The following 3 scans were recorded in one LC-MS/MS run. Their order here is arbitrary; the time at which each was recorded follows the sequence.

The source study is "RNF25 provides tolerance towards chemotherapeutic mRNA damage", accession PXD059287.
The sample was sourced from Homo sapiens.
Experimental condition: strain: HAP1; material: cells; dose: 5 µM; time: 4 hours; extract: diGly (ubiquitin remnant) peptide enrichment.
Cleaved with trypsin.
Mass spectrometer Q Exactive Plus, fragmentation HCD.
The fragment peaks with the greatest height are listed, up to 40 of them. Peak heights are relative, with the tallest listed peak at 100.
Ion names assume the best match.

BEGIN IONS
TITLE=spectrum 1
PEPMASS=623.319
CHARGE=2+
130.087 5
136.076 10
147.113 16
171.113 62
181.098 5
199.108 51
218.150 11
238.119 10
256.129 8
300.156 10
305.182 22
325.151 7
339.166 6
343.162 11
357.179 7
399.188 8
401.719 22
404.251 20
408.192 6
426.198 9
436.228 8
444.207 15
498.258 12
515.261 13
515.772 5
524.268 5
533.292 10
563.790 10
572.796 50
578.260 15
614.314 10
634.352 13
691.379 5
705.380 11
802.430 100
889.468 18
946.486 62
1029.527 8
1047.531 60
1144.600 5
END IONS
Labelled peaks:
ion	m/z
y1	147.113
y2	218.150
y3	305.182
y4	404.251
y5	533.292
y7	705.380
y8	802.430
y8^2	401.719
y9	889.468
y10	946.486
y11	1047.531
y11^2	524.268
y12	1144.600
y12^2	572.796
b2	199.108
b3	300.156
b4	357.179
b5	444.207
y1-NH3	130.087
y9-H2O^2	436.228
y11-H2O	1029.527
y11-H2O^2	515.261
y12-H2O^2	563.790
b2-H2O	181.098
b4-H2O	339.166
b5-H2O	426.198
a2	171.113
prec-H2O^2	614.314
internal PTG-H2O	238.119
internal PTG	256.129
internal PTGS	343.162
internal PATE	399.188
internal PATEV	498.258
Candidate peptides:
  TPTGSPATEVSAK (confidence 99%)
Retention time: 25.5 min

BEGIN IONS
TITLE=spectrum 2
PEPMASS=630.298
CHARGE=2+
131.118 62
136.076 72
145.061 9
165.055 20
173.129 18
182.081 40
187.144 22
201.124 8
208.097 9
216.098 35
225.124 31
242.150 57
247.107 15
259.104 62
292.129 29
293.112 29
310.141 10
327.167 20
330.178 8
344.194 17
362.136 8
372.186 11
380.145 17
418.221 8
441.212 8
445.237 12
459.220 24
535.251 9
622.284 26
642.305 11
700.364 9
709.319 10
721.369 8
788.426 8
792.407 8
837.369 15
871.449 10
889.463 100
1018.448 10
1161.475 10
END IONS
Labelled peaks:
ion	m/z
y1	182.081
y2	310.141
y7	1018.448
b2	242.150
b5	700.364
y2-H2O	292.129
y2-NH3	293.112
y3-NH3	380.145
b2-NH3	225.124
internal SK(gg)E-H2O	441.212
internal SK(gg)E	459.220
internal K(gg)EY	535.251
internal SK(gg)EY	622.284
Imm-Y	136.076
Candidate peptides:
  LQSK(gg)EYSQY (confidence 99%)
Likely also present: SGNIPAGTTVDTK, charge 2, m/z 630.83; its peaks: b2 145.061, b3 259.104, b4 372.186, y7 721.369, y8 792.407, y9 889.463
Retention time: 28.5 min

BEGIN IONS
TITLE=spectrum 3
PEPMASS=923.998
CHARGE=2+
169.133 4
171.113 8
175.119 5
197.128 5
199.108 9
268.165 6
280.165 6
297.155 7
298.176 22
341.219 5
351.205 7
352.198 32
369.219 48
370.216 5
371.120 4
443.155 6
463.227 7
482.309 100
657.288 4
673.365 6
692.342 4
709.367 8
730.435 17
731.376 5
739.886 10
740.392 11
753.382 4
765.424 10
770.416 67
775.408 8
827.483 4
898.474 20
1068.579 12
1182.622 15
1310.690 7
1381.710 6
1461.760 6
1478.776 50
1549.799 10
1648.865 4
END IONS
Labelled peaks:
ion	m/z
y1	175.119
y4	463.227
y6	673.365
y7	770.416
y8	898.474
y10	1068.579
y11	1182.622
y12	1310.690
y13	1381.710
y14	1478.776
y14^2	739.886
y15	1549.799
y15^2	775.408
y16	1648.865
b2	199.108
b3	298.176
y7-NH3	753.382
y14-NH3	1461.760
y14-NH3^2	731.376
b3-H2O	280.165
b4-H2O	351.205
a2	171.113
internal PV-CO	169.133
internal PV	197.128
internal PVA	268.165
internal PAQ	297.155
y14^2 iso1	740.392
Candidate peptides:
  TPVAPAQNGIQPPISNSR (confidence 99%)
Retention time: 44.0 min